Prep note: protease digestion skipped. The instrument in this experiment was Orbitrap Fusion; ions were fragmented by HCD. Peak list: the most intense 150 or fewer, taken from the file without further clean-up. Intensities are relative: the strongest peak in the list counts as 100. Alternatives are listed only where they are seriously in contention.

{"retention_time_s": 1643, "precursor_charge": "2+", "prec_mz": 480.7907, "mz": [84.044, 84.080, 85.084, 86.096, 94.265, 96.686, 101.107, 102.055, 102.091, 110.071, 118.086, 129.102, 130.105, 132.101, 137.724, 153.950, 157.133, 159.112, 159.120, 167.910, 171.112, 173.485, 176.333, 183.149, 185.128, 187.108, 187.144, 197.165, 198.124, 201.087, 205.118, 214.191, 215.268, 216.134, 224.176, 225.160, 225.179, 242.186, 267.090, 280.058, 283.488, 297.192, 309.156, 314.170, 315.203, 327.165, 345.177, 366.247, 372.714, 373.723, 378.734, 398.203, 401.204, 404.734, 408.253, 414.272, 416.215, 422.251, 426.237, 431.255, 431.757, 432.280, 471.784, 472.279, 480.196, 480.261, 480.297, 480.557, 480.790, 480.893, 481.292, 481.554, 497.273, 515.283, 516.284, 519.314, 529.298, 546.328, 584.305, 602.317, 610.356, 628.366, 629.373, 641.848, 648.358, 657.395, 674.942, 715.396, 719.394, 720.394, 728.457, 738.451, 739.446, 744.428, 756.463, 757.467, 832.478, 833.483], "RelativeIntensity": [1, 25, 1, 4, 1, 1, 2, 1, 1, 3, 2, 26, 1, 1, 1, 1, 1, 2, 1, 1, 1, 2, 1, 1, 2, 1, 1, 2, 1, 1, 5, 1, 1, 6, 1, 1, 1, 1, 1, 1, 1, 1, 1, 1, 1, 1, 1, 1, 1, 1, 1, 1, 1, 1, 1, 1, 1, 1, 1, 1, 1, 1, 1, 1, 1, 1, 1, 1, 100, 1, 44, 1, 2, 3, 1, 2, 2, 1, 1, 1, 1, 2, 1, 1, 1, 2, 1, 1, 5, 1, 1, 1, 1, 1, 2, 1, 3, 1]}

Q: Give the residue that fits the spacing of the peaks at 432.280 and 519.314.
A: Difference 87.034, in line with serine (S) (residue mass 87.032).

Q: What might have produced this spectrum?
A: KLAESKVSV
Certainty: 99%

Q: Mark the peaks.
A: y1 = 118.086 | y2 = 205.118 | y4 = 432.280 | y5 = 519.314 | y6 = 648.358 | y7 = 719.394 | y8 = 832.478 | b2 = 242.186 | b5 = 529.298 | b6 = 657.395 | b7 = 756.463 | b7²⁺ = 378.734 | b8²⁺ = 422.251 | y2-H2O = 187.108 | y4-H2O = 414.272 | b2-H2O = 224.176 | b2-NH3 = 225.160 | b7-H2O = 738.451 | a1 = 101.107 | a2 = 214.191 | precursor-H2O²⁺ = 471.784 | precursor-NH3²⁺ = 472.279 | precursor²⁺ = 480.790 | int SKV-H2O = 297.192 | int LAE = 314.170 | int SKV = 315.203 | int ESK-H2O = 327.165 | int ESK = 345.177 | int LAES = 401.204 | int AESK = 416.215 | imm. E-H2O = 84.044 | imm. K-NH3 = 84.080 | imm. L/I = 86.096 | imm. E = 102.055 | imm. K-NH3 iso1 = 85.084 | precursor²⁺ iso1 = 481.292 | y7 iso1 = 720.394 | b7 iso1 = 757.467 | y8 iso1 = 833.483

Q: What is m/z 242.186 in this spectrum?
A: The peak at m/z 242.186 is b2: the first 2 residues (KL), charge 1+.